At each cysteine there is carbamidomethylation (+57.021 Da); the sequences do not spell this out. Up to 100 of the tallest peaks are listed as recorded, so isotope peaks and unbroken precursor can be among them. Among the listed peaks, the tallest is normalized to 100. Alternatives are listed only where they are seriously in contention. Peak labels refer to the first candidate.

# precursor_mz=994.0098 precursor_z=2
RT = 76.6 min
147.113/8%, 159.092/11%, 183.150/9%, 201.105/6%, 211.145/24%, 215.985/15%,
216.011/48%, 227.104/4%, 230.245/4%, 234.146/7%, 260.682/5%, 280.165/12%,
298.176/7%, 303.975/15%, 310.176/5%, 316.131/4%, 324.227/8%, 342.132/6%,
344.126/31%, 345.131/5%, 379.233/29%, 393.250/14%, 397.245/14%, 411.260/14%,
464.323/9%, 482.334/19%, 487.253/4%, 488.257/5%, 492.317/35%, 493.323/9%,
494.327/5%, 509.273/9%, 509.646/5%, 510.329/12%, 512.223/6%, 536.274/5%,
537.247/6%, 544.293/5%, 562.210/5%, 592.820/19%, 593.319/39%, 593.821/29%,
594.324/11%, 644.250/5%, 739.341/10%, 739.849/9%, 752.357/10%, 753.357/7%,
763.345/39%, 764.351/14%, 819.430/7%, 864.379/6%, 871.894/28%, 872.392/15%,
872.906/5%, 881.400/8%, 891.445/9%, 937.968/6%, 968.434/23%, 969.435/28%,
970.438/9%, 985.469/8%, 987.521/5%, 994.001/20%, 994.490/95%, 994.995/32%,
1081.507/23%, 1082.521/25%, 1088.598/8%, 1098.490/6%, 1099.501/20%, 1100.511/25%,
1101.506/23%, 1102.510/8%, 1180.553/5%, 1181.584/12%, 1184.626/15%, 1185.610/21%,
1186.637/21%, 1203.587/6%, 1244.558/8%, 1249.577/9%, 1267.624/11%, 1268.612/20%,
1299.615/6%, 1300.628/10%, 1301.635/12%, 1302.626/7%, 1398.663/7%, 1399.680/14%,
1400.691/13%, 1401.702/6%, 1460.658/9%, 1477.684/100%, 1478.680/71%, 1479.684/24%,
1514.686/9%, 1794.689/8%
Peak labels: 147.113 is y1 | 183.150 is a2 | 211.145 is b2 | 234.146 is y2 | 280.165 is int. PLS-H2O | 298.176 is int. PLS | 324.227 is b3 | 393.250 is b4-H2O | 397.245 is int. PLSV | 411.260 is b4 | 482.334 is a5 | 492.317 is b5-H2O | 493.323 is b5-H2O iso1 | 494.327 is b5-H2O iso2 | 510.329 is b5 | 537.247 is y5 | 739.341 is y14++ | 739.849 is y14++ iso1 | 763.345 is y7 | 764.351 is y7 iso1 | 994.001 is parent++ | 1249.577 is y12 | 1460.658 is y14-NH3 | 1477.684 is y14 | 1478.680 is y14 iso1 | 1479.684 is y14 iso2
Assignment: IPLSVPMTTNGLPESTDSK
ID confidence: 99%
Modified residues: none; Calculated mass: 1985.9980 Da; Precursor error: +3.6 ppm; Bond coverage: 9 of 18; From protein: Protein phosphatase 4 regulatory subunit 2 (PPP4R2, F1N3Z8); Residues: 217-235; Organism: Bos taurus; Measured neutral mass: 1986.005 Da; Residues whose order the peaks leave open: I1-P2, P6-M7, T8-L12, P13-E14, S15-D17

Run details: Sampled organism(s): Bos taurus. Peptides were produced with trypsin as the protease. Acquired on Q Exactive with HCD.